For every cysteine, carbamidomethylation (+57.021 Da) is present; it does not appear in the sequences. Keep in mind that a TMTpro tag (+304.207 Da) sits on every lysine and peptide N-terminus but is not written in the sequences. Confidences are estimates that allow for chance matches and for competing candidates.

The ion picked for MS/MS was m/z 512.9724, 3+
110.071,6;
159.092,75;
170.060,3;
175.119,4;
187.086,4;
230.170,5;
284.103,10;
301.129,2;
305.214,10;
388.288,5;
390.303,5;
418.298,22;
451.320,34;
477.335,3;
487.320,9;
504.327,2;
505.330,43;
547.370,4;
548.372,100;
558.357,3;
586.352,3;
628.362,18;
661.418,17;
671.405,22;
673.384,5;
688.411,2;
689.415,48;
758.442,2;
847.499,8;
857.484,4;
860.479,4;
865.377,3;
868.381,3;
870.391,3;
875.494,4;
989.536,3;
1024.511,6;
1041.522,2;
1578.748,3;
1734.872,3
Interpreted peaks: 451.32 = y1, 548.37 = y2, 418.30 = b1, 505.33 = b2, 689.42 = b4, 875.49 = b5, 989.54 = b6, 487.32 = b2-H2O, 671.41 = b4-H2O, 857.48 = b5-H2O, 390.30 = a1, 477.34 = a2, 661.42 = a4, 847.50 = a5, 301.13 = int. WN, 159.09 = Imm-W, 305.21 = cleaved tag
Plausible peptides:
- LSPSWNPK | 0.99
Mods: only the fixed ones
Formula: C59[13C]14H115N13[15N]4O18
Calculated monoisotopic mass: 1535.8957 Da
Measured neutral mass: 1535.895 Da

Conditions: Sample organism: Rattus norvegicus. Sample details: material: hippocampus; time: young adult (8 weeks old at start); tmt mix: ethanol gavage and water gavage rats; fraction: 17. Proteolytic enzyme: trypsin. Instrument used: Q Exactive HF.